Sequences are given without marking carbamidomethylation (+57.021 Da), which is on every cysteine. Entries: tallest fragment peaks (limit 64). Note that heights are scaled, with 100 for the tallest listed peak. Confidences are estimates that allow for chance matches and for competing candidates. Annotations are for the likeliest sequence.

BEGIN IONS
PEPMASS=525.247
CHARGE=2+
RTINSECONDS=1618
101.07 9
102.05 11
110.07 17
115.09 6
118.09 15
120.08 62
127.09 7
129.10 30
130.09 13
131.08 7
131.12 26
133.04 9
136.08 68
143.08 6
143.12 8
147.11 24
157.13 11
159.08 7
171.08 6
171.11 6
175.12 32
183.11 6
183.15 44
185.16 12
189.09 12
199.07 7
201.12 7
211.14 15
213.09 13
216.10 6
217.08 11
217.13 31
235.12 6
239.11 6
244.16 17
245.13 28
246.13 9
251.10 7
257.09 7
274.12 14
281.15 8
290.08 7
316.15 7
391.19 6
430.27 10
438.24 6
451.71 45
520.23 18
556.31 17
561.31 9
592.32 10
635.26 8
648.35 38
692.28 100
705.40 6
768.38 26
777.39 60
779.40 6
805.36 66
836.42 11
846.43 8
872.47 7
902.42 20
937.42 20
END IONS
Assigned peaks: y_1 +R 175.12, y_3 +SE 391.19, y_4 +E 520.23, y_5 +D 635.26, y_6 +G 692.28, y_7 +I 805.36, y_8 +P 902.42, y_8^2+ 451.71, b_2 +FP 245.13, a_2 217.13, imm E 102.05, imm F 120.08
Plausible peptides:
- FPIGDESER 0.99
PTMs: none
Elemental formula: C45H68N12O17
Backbone bonds with an ion: 7 of 8
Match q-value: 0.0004
Measured neutral mass: 1048.479 Da
Order taken from the database: S7-E8

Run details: Sample: Actinia fragacea. Recorded for this sample: extract: SDT buffer protein extract, trypsin digest. The digestion used trypsin. Recorded with HCD fragmentation (instrument: Q Exactive HF).